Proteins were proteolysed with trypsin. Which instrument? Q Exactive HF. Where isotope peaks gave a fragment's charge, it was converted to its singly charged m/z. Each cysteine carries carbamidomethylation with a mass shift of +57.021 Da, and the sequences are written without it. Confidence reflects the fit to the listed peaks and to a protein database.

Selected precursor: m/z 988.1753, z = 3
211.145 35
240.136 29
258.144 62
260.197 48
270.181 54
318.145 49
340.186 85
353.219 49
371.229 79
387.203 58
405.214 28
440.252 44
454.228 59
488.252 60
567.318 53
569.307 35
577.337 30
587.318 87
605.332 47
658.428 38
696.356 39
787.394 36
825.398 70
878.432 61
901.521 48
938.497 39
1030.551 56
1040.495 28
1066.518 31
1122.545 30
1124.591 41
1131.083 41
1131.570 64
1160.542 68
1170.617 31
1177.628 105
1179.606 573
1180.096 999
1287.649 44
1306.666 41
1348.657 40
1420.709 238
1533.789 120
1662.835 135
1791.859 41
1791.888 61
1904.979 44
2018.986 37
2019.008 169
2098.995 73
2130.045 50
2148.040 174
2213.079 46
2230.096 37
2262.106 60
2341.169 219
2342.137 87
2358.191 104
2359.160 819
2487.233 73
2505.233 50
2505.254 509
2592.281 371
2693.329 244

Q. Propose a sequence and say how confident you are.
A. LGVTSFPLENLEEINEFENERLELK - 0.99

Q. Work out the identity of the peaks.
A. 1179.606 is y19^2+, 2505.254 is y20, 2592.281 is y21, 2693.329 is y22, 1420.709 is y11, 2341.169 is y19-NH3, 2148.040 is y17, 2019.008 is y16, 1662.835 is y13, 1533.789 is y12, 1177.628 is y9, 2358.191 is y19, 587.318 is b6-H2O, 340.186 is internal PLE, 371.229 is b4, 2487.233 is y20-H2O, 258.144 is internal GVT, 1791.888 is y14, 454.228 is internal PLEN, 1030.551 is y8, 270.181 is b3, 567.318 is internal PLENL, 2130.045 is y17-H2O, 353.219 is b4-H2O, 901.521 is y7, 260.197 is y2, 605.332 is b6, 1287.649 is b22^2+, 1904.979 is y15, 440.252 is b5-H2O, 1131.083 is y18^2+, 1306.666 is y10, 696.356 is internal PLENLE, 658.428 is y5, 211.145 is internal PL, 577.337 is a6, 1122.545 is y18-NH3^2+, 240.136 is internal GVT-H2O